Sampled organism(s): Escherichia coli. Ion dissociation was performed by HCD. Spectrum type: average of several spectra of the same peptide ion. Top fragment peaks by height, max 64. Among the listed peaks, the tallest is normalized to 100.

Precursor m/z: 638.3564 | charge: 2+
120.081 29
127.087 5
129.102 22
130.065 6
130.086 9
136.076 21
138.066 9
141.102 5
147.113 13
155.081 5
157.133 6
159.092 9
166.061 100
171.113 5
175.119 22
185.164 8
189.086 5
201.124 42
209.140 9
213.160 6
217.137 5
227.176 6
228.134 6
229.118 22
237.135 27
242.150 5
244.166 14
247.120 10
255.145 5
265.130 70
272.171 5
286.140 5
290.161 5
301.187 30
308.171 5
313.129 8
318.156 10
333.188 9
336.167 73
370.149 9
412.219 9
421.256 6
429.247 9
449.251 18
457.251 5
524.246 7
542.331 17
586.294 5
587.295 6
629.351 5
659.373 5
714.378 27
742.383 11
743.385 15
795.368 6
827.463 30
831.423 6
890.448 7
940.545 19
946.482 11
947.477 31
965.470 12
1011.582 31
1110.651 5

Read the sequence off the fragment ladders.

Precursor m/z = 638.3564, charge = 2+, neutral mass = 1274.698 Da.

y-ion ladder, read starting at the C-terminus, from H2O plus a proton (19.018):
y1 147.113: +128.095 = K
y2 244.166: +97.053 = P
y3 301.187: +57.021 = G
y4 429.247: +128.060 = Q
y5 542.331: +113.084 = L/I
y7 714.378: +172.047 = a mass that would fit D + G
y8 827.463: +113.085 = L/I
y9 940.545: +113.082 = L/I
y10 1011.582: +71.037 = A
y11 1110.651: +99.069 = V
From the final y ion to the whole peptide (MH+): 165.05 = H with the terminal +27.99

From a start of one proton (1.007), the b ions read from the N-terminal end:
b1 166.061: +165.054 = H with the terminal +27.99
b2 265.130: +99.069 = V
b3 336.167: +71.037 = A
b4 449.251: +113.084 = L/I

Putting the steps together: [Formyl]-HVALL{172.047}LQGPK. This is not a full sequence. Leu and Ile weigh the same, so both are written L.

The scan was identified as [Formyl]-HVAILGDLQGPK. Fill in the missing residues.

The gap of 172.047 is GD, calculated 172.048.
Whole peptide: calculated 1274.698 Da, measured 1274.698.

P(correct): 0.99
Annotation: 127.087 (int(GP-CO)) | 129.102 (y_1-H2O) | 130.086 (y_1-NH3) | 138.066 (a_1) | 147.113 (y_1) | 155.081 (int(GP)) | 166.061 (b_1) | 171.113 (int(VA)) | 201.124 (int(DL-CO)) | 227.176 (int(IL)) | 229.118 (int(DL)) | 237.135 (a_2) | 242.150 (int(LQ)) | 244.166 (y_2) | 247.120 (b_2-H2O) | 265.130 (b_2) | 286.140 (int(LGD)) | 301.187 (y_3) | 308.171 (a_3) | 318.156 (b_3-H2O) | 336.167 (b_3) | 412.219 (y_4-NH3) | 421.256 (a_4) | 429.247 (y_4) | 449.251 (b_4) | 542.331 (y_5) | 629.351 (precursor-H2O++) | 714.378 (y_7) | 827.463 (y_8) | 940.545 (y_9) | 1011.582 (y_10) | 1110.651 (y_11)